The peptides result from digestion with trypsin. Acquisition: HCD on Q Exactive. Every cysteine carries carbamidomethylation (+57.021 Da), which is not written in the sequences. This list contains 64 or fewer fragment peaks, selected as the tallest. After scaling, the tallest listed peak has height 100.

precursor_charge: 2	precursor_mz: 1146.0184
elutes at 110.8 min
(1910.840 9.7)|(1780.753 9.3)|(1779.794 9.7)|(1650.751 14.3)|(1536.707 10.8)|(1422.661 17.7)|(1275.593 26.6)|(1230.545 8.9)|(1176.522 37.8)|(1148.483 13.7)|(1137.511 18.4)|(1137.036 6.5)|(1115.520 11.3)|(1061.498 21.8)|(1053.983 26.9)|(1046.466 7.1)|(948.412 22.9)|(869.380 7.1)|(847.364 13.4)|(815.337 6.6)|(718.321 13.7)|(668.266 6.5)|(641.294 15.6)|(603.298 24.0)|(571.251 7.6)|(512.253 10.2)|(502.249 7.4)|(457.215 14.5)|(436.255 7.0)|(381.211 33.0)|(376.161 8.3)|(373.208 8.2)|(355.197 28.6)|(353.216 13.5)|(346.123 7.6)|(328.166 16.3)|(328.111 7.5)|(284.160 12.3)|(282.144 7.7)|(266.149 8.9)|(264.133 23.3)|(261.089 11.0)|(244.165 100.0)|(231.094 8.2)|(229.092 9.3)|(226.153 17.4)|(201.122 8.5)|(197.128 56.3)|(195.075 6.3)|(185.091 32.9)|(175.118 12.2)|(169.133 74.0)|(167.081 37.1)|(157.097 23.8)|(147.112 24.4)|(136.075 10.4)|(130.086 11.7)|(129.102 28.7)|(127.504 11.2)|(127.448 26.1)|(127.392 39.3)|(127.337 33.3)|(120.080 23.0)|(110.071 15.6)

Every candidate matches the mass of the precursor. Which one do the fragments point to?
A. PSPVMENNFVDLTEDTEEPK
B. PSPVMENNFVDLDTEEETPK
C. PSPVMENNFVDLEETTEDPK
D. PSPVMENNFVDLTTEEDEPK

It's A: PSPVMENNFVDLTEDTEEPK. The b and y ions that match come to 25 for A, 21 for B, 20 for C and 22 for D.

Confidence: 99%
Peak annotations: imm F at 120.080; y1-H2O at 129.102; y1-NH3 at 130.086; y1 at 147.112; a2 at 157.097; b2-H2O at 167.081; int PV-CO at 169.133; b2 at 185.091; int PV at 197.128; y2-H2O at 226.153; int NN at 229.092; y2 at 244.165; int ME at 261.089; b3-H2O at 264.133; int SPV-H2O at 266.149; b3 at 282.144; int SPV at 284.160; int TED-H2O at 328.111; int PVM at 328.166; int TED at 346.123; a4 at 353.216; y3-H2O at 355.197; y3 at 373.208; int NNF at 376.161; b4 at 381.211; y4 at 502.249; b5 at 512.253; int PVMEN at 571.251; y5 at 603.298; b6 at 641.294; y6 at 718.321; y7 at 847.364; b8 at 869.380; y8 at 948.412; y18^2 at 1053.983; y9 at 1061.498; b10 at 1115.520; parent-NH3^2 at 1137.511; y10 at 1176.522; b11 at 1230.545; y11 at 1275.593; y12 at 1422.661; y13 at 1536.707; y14 at 1650.751; y15 at 1779.794; y16 at 1910.840